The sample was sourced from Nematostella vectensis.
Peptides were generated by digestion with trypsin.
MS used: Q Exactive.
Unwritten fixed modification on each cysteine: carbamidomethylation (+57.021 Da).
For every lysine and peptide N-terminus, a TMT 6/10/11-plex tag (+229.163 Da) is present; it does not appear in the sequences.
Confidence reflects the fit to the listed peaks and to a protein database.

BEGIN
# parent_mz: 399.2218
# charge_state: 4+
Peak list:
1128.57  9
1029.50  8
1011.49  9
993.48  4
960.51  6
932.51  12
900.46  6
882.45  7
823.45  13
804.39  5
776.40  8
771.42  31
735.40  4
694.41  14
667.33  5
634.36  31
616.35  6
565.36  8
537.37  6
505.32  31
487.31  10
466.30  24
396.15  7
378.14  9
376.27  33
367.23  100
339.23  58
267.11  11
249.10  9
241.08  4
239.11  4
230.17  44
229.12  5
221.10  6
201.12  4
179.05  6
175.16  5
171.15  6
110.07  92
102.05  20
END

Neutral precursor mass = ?
1592.858 Da, from (m/z − 1.00728) × 4.

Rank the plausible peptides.
HVVEEHEEK - 0.99

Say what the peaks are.
376.27 y1; 505.32 y2; 634.36 y3; 771.42 y4; 900.46 y5; 1029.50 y6; 1128.57 y7; 367.23 b1; 466.30 b2; 565.36 b3; 694.41 b4; 823.45 b5; 960.51 b6; 487.31 y2-H2O; 616.35 y3-H2O; 882.45 y5-H2O; 1011.49 y6-H2O; 339.23 a1; 537.37 a3; 932.51 a6; 201.12 int. VE-CO; 229.12 int. VE; 239.11 int. EH-CO; 249.10 int. EH-H2O; 267.11 int. EH; 378.14 int. EEH-H2O; 396.15 int. EEH; 102.05 immonium E; 110.07 immonium H; 230.17 tag ion